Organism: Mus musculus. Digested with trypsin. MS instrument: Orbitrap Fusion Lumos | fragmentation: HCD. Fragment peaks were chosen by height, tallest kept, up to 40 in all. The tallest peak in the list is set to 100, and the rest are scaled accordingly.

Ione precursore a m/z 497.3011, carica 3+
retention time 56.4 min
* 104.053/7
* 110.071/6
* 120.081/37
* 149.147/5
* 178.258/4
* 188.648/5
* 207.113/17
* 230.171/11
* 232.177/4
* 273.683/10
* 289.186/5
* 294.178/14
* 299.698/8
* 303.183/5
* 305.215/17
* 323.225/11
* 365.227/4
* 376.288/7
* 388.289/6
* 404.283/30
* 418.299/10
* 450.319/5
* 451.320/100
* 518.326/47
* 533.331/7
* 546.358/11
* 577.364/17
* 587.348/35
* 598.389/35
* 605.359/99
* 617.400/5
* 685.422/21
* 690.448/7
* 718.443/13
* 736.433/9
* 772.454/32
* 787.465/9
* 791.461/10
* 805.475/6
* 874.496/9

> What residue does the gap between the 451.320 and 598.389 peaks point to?
gap=147.069; residue=phenylalanine (F); residue mass=147.068

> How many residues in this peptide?
Its length is 8 residues.

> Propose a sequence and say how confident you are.
(+304.21)-VNSLSSFK(+304.21)
Assignment confidence: very strong, 99%
Could also be: nothing close

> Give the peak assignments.
imm F at 120.081; y2(2+) at 299.698; whole tag at 305.215; a1 at 376.288; b1 at 404.283; y1 at 451.320; b2 at 518.326; a3 at 577.364; b3-H2O at 587.348; y2 at 598.389; b3 at 605.359; y3 at 685.422; a4 at 690.448; b4 at 718.443; y4 at 772.454; b5-H2O at 787.465; b5 at 805.475; b6-H2O at 874.496